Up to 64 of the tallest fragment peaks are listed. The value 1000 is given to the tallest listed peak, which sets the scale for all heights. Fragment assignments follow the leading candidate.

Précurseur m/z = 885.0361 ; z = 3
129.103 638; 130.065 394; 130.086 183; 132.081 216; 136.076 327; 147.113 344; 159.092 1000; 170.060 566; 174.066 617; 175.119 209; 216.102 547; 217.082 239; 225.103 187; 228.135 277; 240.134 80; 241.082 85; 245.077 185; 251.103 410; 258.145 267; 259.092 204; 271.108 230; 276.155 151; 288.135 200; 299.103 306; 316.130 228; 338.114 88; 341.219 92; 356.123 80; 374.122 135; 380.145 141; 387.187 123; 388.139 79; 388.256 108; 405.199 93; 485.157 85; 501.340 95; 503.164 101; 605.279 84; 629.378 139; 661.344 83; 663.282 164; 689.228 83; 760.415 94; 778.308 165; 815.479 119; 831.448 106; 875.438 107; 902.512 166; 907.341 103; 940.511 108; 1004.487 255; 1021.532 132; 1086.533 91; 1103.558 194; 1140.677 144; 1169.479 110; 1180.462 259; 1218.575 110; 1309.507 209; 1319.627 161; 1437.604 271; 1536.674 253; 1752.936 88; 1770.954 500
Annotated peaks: 147.113 is y1+, 276.155 is y2+, 405.199 is y3+, 663.282 is y5+, 778.308 is y6+, 1180.462 is y9+, 1309.507 is y10+, 1437.604 is y11+, 1536.674 is y12+, 1169.479 is y19++, 316.130 is b2+, 129.103 is y1-H2O+, 130.086 is y1-NH3+, 258.145 is y2-H2O+, 387.187 is y3-H2O+, 288.135 is a2+, 374.122 is internal EDE, 503.164 is internal EDEE, 159.092 is immonium W
Ranked matches:
1. WEGEDEEEIVKESWEDEEEEK | high, 99%
PTMs: none
Theoretical neutral mass: 2652.0875 Da
Matched intensity: 36%
Cleavages seen: 10 of 20
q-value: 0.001
Measured neutral mass: 2652.086 Da
Order taken from the database: W1-E2, G3-I9, S13-E15

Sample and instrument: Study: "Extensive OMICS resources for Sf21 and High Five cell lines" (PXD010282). The study's record names Spodoptera frugiperda and Trichoplusia ni. Recorded for this sample: strain: Sf21; material: cells; extract: tryptic peptides, high pH reversed-phase prefractionated; method: MaxQuant Andromeda peak list, HCD FTMS. Digestion protease: trypsin. These are deconvoluted peaks, so an ion of higher charge, the precursor included, can appear at its 1+ m/z.